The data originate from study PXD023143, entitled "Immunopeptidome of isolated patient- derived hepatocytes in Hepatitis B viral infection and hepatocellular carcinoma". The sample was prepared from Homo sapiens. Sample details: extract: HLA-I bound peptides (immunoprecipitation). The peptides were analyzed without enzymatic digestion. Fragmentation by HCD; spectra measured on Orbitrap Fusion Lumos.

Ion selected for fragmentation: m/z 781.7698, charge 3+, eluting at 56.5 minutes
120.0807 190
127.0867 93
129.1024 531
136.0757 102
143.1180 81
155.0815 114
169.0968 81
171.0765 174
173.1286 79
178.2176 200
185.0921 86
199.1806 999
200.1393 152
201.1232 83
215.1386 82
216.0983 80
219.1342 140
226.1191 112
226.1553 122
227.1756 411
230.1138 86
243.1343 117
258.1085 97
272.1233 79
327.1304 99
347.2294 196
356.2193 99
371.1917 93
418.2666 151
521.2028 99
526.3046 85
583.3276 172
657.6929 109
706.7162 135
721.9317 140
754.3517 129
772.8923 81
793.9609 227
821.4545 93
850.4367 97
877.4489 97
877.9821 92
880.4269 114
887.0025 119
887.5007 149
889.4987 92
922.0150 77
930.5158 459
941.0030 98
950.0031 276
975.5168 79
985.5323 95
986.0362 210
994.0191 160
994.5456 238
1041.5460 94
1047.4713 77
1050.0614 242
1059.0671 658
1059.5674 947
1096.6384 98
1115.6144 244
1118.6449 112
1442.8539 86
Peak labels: 219.1342 = y(2)+, 347.2294 = y(3)+, 418.2666 = y(4)+, 889.4987 = y(9)+, 1118.6449 = y(11)+, 1442.8539 = y(14)+, 721.9317 = y(14)++, 793.9609 = y(16)++, 887.0025 = y(17)++, 930.5158 = y(18)++, 994.5456 = y(19)++, 1059.0671 = y(20)++, 1115.6144 = y(21)++, 227.1756 = b(2)+, 356.2193 = b(3)+, 201.1232 = y(2)-H2O+, 985.5323 = y(19)-H2O++, 986.0362 = y(19)-NH3++, 1050.0614 = y(20)-H2O++, 199.1806 = a(2)+, 185.0921 = internal SP, 200.1393 = internal AK, 215.1386 = internal IE-CO, 216.0983 = internal QS, 226.1553 = internal PK, 230.1138 = internal EQ-CO, 243.1343 = internal IE, 258.1085 = internal EQ, 272.1233 = internal DGV, 371.1917 = internal IEQ, 887.5007 = y(17)++ iso1, 1059.5674 = y(20)++ iso1
Proposed sequence: IIEQSWGSPKVTKDGVTVAKSI - almost certain, 99%
PTMs: none; Chemical formula: C105H175N27O33; Theoretical neutral mass: 2342.2846 Da; Intensity explained: 63%; Backbone bonds with an ion: 12 of 21; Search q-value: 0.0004